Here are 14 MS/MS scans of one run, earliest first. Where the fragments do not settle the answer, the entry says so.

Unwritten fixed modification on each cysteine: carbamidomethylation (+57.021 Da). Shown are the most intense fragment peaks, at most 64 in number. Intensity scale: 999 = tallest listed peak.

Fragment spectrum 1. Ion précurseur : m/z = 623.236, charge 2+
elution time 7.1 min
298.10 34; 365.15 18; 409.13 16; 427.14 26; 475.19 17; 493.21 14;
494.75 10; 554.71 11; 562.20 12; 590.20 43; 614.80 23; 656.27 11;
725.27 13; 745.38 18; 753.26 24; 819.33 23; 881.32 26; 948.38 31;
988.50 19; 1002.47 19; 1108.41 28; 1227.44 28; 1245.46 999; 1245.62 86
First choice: no peptide assigned

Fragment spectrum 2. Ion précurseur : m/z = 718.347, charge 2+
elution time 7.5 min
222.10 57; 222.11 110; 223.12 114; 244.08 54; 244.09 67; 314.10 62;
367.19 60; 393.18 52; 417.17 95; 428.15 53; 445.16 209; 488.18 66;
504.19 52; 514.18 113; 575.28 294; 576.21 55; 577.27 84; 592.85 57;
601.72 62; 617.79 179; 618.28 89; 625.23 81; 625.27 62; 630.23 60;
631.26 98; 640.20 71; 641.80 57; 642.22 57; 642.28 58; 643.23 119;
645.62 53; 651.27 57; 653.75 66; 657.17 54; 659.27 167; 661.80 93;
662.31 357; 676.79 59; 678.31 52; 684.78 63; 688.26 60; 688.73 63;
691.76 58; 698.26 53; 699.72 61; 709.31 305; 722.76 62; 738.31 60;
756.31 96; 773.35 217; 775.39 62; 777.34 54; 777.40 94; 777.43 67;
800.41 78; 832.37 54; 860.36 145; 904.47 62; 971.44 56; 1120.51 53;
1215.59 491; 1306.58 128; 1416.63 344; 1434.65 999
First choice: unassigned

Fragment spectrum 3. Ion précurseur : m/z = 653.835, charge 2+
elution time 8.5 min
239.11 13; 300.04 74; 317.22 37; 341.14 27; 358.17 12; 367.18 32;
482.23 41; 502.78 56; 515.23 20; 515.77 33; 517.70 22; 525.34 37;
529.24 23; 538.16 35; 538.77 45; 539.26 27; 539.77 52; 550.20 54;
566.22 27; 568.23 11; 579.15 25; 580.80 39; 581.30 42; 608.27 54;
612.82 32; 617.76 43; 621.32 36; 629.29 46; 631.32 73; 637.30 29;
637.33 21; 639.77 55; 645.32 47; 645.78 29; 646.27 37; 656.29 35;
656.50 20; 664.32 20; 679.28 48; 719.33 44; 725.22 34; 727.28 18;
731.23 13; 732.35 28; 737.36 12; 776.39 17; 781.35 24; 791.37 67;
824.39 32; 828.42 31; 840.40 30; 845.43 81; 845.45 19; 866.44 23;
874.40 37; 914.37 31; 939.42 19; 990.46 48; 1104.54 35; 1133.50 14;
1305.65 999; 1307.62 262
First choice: unidentified

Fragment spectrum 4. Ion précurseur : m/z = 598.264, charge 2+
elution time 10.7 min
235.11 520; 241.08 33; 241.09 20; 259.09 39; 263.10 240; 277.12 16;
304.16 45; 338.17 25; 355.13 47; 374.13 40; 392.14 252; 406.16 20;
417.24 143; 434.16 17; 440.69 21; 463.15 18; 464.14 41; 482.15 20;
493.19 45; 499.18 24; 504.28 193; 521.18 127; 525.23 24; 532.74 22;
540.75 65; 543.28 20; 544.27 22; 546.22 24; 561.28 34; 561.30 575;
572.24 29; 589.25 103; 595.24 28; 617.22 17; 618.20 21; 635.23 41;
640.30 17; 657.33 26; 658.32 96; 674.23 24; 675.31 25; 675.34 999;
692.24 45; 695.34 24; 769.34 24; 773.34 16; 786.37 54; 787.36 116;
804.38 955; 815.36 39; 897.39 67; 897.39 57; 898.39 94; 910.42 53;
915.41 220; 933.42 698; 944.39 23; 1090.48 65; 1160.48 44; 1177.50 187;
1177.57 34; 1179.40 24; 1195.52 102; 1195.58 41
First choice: no reliable match

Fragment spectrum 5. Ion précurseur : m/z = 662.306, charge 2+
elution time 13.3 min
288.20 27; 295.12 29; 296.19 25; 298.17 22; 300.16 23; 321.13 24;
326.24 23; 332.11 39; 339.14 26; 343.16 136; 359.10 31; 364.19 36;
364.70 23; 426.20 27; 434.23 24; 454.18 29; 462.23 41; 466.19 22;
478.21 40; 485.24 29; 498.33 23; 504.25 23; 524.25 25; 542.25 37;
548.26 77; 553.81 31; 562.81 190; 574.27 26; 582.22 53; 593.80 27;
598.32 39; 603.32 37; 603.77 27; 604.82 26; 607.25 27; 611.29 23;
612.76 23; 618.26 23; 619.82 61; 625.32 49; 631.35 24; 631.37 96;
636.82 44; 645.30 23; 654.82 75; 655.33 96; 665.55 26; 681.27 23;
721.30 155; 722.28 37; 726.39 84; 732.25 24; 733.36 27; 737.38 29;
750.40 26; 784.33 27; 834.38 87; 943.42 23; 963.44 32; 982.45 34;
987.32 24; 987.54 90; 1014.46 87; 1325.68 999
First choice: no reliable match

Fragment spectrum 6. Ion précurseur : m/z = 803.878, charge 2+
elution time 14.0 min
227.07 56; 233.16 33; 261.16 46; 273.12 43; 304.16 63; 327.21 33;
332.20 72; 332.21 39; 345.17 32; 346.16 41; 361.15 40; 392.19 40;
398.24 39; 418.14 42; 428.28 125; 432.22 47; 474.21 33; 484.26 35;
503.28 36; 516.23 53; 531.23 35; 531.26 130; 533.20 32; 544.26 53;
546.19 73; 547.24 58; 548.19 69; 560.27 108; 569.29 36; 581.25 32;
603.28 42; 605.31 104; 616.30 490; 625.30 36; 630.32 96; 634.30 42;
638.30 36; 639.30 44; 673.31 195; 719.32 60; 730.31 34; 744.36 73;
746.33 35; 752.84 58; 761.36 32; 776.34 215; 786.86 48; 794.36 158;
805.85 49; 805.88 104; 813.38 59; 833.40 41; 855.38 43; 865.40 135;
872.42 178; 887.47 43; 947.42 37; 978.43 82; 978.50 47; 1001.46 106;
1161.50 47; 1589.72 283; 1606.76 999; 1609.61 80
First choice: none found

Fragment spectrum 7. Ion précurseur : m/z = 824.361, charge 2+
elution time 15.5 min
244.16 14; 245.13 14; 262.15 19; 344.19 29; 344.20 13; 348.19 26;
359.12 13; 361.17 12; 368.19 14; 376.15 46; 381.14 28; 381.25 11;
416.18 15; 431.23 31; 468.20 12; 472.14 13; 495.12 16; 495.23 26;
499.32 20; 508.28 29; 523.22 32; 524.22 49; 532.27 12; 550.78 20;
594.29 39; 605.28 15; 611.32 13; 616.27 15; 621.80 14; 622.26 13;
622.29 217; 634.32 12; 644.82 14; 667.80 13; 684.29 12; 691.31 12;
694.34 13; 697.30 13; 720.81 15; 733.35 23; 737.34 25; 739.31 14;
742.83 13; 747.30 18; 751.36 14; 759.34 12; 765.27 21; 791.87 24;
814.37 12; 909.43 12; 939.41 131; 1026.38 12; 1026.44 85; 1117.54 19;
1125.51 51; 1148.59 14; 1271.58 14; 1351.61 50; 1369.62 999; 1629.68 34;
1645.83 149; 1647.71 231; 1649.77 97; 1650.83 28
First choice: no reliable match

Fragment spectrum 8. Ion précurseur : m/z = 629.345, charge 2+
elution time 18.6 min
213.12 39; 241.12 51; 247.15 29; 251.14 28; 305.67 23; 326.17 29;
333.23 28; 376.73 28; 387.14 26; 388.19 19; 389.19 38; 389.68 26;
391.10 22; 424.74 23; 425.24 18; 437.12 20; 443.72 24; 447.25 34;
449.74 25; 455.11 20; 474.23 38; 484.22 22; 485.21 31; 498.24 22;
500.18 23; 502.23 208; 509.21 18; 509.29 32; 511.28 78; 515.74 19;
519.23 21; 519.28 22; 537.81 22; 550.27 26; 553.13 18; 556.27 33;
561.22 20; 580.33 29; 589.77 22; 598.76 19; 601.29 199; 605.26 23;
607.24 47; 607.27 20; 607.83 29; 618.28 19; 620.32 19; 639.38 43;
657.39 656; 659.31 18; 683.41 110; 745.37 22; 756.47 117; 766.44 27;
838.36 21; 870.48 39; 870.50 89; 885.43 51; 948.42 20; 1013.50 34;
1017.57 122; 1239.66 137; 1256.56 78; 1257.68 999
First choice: not identified

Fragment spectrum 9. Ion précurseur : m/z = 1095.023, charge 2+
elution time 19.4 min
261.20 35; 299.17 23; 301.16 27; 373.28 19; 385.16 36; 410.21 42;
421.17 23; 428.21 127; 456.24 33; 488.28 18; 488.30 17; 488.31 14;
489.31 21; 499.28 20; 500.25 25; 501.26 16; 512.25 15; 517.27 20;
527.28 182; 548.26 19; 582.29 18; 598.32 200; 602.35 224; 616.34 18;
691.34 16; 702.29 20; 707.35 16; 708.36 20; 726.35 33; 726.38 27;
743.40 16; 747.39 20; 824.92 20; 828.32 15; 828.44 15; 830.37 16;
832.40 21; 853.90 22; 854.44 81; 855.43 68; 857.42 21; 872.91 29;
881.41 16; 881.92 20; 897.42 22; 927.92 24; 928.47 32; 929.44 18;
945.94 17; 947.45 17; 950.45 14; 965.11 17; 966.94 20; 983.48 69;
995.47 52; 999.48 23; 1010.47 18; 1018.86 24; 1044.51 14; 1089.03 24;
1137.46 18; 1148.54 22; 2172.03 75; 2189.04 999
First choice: no peptide assigned

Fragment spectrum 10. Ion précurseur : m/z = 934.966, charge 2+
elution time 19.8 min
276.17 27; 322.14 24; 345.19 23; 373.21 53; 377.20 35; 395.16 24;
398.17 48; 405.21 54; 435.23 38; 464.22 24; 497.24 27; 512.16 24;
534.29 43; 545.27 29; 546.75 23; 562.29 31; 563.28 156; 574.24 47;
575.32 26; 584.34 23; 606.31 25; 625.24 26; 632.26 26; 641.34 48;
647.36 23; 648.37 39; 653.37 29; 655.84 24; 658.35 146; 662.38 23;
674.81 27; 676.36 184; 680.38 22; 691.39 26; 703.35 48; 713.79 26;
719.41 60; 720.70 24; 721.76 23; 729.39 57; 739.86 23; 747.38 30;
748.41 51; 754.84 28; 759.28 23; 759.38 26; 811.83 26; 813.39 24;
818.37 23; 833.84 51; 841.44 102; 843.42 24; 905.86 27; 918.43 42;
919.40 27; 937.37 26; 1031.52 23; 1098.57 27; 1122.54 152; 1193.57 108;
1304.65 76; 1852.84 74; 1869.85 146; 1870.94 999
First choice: unassigned

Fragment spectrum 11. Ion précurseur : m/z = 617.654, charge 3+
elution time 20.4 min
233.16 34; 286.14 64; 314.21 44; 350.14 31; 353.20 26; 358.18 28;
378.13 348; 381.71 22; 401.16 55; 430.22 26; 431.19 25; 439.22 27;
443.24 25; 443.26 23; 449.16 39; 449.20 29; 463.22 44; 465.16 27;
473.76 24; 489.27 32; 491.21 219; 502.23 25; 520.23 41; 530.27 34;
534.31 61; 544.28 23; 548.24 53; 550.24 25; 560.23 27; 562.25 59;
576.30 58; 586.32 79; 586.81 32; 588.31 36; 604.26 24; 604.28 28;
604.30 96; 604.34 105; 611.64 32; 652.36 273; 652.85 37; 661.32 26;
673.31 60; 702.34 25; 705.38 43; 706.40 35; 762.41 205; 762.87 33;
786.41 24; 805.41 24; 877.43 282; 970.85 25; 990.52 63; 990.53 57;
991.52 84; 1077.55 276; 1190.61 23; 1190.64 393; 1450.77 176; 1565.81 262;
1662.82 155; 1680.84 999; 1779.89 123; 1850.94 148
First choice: no reliable match

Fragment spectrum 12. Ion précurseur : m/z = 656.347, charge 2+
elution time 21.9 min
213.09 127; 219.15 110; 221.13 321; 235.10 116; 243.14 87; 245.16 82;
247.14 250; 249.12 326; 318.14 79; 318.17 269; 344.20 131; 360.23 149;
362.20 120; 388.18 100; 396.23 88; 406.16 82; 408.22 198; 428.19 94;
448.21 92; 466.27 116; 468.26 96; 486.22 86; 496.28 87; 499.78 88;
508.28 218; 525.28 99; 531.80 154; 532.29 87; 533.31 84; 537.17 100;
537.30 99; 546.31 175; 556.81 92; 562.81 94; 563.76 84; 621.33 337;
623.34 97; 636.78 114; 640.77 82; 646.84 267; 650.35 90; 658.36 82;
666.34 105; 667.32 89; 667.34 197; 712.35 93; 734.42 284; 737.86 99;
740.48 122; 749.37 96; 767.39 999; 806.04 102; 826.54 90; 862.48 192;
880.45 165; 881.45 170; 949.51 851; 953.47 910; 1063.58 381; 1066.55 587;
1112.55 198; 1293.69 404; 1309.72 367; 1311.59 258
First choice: no confident match

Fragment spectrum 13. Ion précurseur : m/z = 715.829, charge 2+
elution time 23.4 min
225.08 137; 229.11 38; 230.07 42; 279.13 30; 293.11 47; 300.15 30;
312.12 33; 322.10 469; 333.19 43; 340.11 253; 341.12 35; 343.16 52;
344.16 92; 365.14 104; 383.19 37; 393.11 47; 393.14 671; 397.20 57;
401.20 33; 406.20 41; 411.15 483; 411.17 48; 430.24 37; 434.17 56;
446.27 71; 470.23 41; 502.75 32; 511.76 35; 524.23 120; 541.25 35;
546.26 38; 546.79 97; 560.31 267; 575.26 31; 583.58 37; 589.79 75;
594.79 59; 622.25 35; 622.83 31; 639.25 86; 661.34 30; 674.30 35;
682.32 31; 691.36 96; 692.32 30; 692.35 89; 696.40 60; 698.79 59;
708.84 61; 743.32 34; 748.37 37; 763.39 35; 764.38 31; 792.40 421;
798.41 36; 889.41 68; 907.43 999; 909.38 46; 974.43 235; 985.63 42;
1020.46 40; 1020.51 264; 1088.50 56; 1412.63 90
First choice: unidentified

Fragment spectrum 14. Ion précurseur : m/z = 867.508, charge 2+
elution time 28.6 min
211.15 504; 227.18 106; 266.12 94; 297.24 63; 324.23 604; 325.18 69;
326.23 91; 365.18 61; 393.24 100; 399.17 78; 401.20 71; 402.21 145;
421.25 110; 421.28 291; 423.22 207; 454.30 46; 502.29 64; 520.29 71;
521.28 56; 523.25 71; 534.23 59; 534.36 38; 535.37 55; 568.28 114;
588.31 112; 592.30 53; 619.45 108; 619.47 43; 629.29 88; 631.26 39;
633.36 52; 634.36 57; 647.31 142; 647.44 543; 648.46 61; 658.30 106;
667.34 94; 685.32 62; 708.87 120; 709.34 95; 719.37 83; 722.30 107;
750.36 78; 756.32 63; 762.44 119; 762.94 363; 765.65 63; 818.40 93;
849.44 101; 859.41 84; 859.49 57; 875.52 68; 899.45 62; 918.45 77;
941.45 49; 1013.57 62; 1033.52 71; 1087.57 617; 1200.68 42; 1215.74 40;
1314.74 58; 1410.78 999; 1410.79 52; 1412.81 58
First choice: unassigned

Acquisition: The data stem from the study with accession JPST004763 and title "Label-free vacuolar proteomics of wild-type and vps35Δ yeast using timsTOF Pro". organism=Saccharomyces cerevisiae. Sample details: strain: BY4741; material: isolated vacuoles; genotype: vps35 deletion; time: stationary phase. For digestion, trypsin was used. MS/MS acquired on timsTOF Pro.